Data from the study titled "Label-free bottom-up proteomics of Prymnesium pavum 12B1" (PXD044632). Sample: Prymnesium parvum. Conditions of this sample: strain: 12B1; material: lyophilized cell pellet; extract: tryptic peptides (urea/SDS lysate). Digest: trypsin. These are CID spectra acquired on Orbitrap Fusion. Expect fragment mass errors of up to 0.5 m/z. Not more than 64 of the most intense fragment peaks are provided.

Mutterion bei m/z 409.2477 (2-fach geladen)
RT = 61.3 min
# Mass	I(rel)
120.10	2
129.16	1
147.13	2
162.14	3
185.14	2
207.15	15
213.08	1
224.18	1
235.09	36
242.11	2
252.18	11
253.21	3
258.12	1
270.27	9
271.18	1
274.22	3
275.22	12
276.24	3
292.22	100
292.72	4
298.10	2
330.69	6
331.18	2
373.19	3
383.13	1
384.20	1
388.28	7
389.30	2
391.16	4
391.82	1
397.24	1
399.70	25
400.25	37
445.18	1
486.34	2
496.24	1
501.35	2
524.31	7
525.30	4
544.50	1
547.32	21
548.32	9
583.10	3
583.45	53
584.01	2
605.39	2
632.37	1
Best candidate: FSPLVVR - fairly high
Modified residues: none
Calculated mass: 816.4858 Da
Bonds covered: 3 of 6
Protein match: Uncharacterized protein (AB1Y20_002318, A0AB34JBE3)
Protein positions: 121-127
Protein's organism: Prymnesium parvum
Stretches of unproven order: F1-S2, P3-L4, V6-R7
Fragment matches:
274.22: y2
373.19: y3
583.45: y5
292.22: y5(2+)
235.09: b2
207.15: a2
400.25: precursor-H2O(2+)